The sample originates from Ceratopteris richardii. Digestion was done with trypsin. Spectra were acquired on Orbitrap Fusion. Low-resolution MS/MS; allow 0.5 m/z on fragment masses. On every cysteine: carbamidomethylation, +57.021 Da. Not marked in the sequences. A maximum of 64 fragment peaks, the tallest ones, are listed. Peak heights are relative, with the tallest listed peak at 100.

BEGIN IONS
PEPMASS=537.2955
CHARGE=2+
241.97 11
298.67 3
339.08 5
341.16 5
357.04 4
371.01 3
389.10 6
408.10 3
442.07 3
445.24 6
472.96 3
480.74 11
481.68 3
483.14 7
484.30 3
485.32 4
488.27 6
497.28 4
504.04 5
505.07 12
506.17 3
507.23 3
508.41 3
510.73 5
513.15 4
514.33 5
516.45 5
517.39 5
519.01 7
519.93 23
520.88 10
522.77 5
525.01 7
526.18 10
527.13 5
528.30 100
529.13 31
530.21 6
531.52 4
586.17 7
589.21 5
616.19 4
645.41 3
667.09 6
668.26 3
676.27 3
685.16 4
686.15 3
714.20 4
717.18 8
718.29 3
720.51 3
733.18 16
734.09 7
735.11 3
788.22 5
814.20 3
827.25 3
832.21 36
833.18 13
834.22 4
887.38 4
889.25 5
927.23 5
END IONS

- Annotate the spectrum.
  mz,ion
389.10,y3 +ELK
488.27,y4 +V
589.21,y5 +T
480.74,y9 2+
357.04,b4
586.17,b6 +QT
685.16,b7 +V
814.20,b8 +E
927.23,b9 +L
241.97,y2-H2O
339.08,b4-H2O
528.30,precursor-H2O 2+

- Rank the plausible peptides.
  (ac)-AATAQTVELK (confidence 99%)